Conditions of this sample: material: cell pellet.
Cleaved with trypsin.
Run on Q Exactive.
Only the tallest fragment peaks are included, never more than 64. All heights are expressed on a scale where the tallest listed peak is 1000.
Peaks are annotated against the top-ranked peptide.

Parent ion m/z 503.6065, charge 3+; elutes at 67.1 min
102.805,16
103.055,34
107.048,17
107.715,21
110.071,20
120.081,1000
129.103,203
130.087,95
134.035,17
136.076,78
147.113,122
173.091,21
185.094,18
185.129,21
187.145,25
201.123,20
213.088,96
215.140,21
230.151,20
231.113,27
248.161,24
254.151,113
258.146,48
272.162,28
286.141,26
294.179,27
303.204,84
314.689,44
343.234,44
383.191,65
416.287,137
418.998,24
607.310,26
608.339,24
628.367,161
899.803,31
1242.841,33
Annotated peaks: y1 +K at 147.113, y3 +GV at 303.204, y4 +I at 416.287, y6 +PD at 628.367, y6(2+) at 314.689, b2 +IT at 215.140, b3 +G at 272.162, y1-18 at 129.103, y1-17 at 130.087, b3-18 at 254.151, a2 at 187.145, int. PD-28 at 185.094, int. PD at 213.088, int. TGV at 258.146, int. DIG at 286.141, int. PDIG at 383.191, immonium F at 120.081
Sequence: ITGVFTDFPDIGVK
ID confidence: probable
Lower-ranked matches: n/a
PTMs: none
Molecular formula: C71H109N15O21
Error: +3.6 ppm
Bond coverage: 6 of 13
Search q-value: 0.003
Measured neutral mass: 1507.798 Da
Order taken from the database: I1-T2, V4-F8, P9-D10, G12-V13